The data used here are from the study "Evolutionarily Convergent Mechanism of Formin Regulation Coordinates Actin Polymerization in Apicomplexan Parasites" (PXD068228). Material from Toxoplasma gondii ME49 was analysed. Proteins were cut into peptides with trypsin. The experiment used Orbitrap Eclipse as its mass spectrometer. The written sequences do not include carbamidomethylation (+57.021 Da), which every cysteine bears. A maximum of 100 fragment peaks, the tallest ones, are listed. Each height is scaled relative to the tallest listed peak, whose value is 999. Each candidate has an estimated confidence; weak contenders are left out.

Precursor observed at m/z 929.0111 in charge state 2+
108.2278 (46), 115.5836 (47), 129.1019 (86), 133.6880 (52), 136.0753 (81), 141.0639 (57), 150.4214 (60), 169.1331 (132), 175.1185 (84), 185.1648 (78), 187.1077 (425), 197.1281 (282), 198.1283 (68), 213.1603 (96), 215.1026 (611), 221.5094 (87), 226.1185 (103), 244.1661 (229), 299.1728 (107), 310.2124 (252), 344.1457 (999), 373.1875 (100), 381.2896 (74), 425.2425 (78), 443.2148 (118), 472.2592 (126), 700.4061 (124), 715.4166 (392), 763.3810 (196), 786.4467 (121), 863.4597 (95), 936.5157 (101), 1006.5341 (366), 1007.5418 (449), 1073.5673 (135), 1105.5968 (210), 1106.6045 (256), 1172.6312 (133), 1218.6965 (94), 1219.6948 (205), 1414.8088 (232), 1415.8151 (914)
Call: DVEVPVLVGYAPQFVPK
Match confidence: firm
Modified residues: none
Theoretical neutral mass: 1856.0084 Da
Precursor error: -0.4 ppm
Intensity explained: 70%
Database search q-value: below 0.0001
Source protein: Alveolin domain containing intermediate filament IMC10 (ALV12, A0A125YHT9)
Species: Toxoplasma gondii
Order not shown by the fragments: D1-V2, P5-V6, G9-Y10, P12-V15, P16-K17
Fragment ions:
344.1457 → b(3)
215.1026 → b(2)
1007.5418 → y(9) isotope
187.1077 → a(2)
715.4166 → y(6)
1006.5341 → y(9)
197.1281 → internal VP
1106.6045 → y(10) isotope
310.2124 → internal PVL
1414.8088 → y(13)
244.1661 → y(2)
1105.5968 → y(10)
169.1331 → internal VP-CO
472.2592 → internal PQFV
786.4467 → y(7)
443.2148 → b(4)
226.1185 → internal PQ
373.1875 → internal PQF
213.1603 → internal VL
1218.6965 → y(11)
129.1019 → y(1)-H2O
136.0753 → imm(Y)
425.2425 → internal VEVP
185.1648 → internal VL-CO